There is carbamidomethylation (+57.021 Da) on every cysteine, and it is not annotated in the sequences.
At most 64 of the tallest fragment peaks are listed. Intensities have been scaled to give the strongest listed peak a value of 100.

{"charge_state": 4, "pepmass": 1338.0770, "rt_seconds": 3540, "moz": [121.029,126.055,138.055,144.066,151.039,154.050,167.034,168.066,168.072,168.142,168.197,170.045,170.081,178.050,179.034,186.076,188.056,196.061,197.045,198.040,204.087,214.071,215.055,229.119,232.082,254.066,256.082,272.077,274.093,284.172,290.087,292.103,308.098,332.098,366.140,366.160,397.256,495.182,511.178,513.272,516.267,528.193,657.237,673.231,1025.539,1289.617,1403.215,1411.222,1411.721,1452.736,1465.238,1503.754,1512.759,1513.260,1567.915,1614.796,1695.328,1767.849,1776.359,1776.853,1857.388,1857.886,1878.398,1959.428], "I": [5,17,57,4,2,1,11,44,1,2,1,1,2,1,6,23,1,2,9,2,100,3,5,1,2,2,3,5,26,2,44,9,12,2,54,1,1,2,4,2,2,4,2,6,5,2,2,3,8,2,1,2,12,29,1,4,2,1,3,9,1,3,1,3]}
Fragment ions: nothing assigned
Peptide candidates: unassigned
Measured neutral mass: 5348.279 Da

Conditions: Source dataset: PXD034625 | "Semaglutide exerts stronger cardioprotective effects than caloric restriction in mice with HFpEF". The sample was obtained from Mus musculus. The sample: material: blood plasma. Enzymatic digestion was performed using trypsin. MS2 fragmentation method: HCD.